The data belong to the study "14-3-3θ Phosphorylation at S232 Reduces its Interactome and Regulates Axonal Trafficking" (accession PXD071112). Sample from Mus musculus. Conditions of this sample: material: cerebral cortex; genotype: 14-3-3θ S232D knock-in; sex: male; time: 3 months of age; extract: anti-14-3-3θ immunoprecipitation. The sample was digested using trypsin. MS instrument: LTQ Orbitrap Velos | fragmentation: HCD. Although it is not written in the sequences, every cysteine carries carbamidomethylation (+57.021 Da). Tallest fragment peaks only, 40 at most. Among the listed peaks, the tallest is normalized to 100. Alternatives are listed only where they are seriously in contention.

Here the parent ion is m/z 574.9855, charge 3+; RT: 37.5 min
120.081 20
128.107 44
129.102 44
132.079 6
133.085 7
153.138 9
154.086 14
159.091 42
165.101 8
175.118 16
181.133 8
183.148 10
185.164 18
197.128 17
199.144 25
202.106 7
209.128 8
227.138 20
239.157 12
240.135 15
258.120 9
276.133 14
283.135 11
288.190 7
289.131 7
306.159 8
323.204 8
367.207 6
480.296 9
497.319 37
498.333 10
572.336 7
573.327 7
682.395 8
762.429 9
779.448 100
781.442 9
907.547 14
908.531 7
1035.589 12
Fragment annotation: [(120.081, "Imm-F"), (159.091, "Imm-W"), (175.118, "y1"), (199.144, "a2"), (209.128, "b2-18"), (227.138, "b2"), (276.133, "FQ internal"), (323.204, "PPK internal"), (497.319, "y4"), (682.395, "y6"), (762.429, "y7-17"), (779.448, "y7"), (907.547, "y8")]
Call: (+26.02)-LSWFQQKPGQPPKR
Confidence: 0.85
PTMs: an acetaldehyde adduct on the N-terminus
Precursor mass error: -1.1 ppm
Explained intensity: 50%
Backbone bonds with an ion: 6 of 13
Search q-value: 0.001
Precursor neutral mass: 1721.935 Da